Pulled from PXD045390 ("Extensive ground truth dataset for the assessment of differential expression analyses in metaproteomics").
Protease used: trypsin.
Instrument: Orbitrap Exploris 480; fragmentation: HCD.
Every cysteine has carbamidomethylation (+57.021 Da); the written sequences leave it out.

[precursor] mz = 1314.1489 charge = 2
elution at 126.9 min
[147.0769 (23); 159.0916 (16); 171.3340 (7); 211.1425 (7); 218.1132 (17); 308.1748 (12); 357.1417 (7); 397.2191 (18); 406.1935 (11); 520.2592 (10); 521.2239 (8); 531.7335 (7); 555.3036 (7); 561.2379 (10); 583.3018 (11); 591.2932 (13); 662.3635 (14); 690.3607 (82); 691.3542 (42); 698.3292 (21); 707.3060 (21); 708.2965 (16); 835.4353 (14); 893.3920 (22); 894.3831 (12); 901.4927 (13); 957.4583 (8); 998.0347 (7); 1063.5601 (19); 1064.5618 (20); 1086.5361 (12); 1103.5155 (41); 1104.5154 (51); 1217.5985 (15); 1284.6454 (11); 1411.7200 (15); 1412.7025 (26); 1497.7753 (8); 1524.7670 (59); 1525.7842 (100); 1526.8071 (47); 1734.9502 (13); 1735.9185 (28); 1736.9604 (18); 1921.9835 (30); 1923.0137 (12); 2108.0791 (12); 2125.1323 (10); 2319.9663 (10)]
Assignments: {"147.0769": "y1", "218.1132": "y2", "406.1935": "y4", "521.2239": "y5", "707.3060": "y6", "893.3920": "y7", "1103.5155": "y9", "2108.0791": "y18", "308.1748": "b3", "520.2592": "b5", "591.2932": "b6", "690.3607": "b7", "1063.5601": "b10", "1411.7200": "b13", "1524.7670": "b14", "1734.9502": "b16", "662.3635": "a7", "159.0916": "Imm-W", "1064.5618": "b10 iso1", "1104.5154": "y9 iso1"}
Putative IDs: {"IGHPDAVPLYGYQLPLWWDTSAQ": "99%"}
Modified residues: none
Error: -0.9 ppm
Cleavages seen: 13 of 22
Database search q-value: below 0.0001
Neutral mass: 2626.283 Da